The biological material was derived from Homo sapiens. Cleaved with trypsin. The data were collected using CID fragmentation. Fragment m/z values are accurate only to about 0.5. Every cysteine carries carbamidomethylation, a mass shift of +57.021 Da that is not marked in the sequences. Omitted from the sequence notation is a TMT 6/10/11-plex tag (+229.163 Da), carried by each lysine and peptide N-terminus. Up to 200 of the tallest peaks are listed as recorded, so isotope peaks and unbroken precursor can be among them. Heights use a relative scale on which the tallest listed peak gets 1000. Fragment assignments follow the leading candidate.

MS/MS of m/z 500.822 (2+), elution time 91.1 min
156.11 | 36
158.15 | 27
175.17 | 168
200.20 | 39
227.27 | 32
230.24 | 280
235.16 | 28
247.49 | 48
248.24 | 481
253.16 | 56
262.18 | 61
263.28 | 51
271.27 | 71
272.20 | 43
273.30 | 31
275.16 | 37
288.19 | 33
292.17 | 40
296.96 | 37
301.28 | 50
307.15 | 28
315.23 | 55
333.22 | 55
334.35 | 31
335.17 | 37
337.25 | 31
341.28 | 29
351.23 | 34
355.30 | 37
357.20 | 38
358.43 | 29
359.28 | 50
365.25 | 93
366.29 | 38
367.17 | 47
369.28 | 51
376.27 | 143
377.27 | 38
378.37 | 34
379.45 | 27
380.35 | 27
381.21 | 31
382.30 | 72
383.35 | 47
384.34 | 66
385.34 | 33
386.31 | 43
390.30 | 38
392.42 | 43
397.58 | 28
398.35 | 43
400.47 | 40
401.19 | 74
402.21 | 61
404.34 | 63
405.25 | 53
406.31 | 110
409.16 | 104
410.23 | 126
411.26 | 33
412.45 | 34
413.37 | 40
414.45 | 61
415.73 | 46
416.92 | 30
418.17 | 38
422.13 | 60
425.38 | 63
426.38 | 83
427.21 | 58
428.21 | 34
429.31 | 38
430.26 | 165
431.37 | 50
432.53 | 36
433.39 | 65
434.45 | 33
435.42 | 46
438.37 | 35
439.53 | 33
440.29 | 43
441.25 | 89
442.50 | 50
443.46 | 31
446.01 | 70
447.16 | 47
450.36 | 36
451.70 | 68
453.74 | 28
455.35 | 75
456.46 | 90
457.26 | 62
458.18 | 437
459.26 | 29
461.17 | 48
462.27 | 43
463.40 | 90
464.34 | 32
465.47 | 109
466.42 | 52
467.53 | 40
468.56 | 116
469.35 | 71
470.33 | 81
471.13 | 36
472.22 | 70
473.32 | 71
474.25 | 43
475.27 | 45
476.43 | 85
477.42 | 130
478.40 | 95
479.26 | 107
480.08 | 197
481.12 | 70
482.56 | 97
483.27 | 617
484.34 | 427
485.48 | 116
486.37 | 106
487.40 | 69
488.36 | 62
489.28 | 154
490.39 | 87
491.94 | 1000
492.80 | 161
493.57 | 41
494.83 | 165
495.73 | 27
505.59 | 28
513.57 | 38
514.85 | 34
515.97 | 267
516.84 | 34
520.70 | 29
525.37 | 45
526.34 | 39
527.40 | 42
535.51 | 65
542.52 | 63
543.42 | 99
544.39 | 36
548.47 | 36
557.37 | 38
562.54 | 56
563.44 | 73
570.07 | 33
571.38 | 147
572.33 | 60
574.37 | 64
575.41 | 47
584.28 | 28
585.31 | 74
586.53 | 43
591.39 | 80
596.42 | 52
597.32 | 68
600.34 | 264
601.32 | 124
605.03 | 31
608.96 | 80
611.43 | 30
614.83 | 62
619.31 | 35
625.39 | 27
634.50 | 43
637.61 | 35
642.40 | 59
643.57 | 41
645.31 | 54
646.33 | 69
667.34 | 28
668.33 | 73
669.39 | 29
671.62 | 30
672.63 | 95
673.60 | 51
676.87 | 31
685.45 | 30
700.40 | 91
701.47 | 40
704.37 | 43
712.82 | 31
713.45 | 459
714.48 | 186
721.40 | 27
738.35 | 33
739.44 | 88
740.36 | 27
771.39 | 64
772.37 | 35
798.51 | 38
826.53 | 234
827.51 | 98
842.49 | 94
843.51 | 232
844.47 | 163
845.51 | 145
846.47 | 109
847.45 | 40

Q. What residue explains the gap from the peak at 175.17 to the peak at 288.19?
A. A residue mass of 113.08, that of leucine or isoleucine (L/I), matches the observed gap of 113.02.

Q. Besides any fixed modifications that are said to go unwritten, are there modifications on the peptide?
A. None to report.

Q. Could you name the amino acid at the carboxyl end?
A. R, arginine.

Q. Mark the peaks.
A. y1 175.17, y2 288.19, y4 458.18, y5 571.38, y6 642.40, b2 430.26, b3 543.42, b4 600.34, b5 713.45, b6 826.53, y4-NH3 441.25, b3-H2O 525.37, parent-H2O++ 491.94, b2 iso1 431.37, y4 iso1 459.26, b3 iso1 544.39, b4 iso1 601.32, b5 iso1 714.48, b6 iso1 827.51

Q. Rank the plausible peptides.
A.
1. EALGLLR (confidence 95%)

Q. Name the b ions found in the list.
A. b2, b3, b4, b5 and b6.

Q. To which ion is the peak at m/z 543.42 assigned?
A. The peak at m/z 543.42 is the ion b3, which here means the first 3 residues (EAL), charge 1+.

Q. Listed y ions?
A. y1, y2, y4, y5 and y6.

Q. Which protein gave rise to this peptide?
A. Zinc finger protein 444 (ZNF444, Q8N0Y2), residues 36 to 42.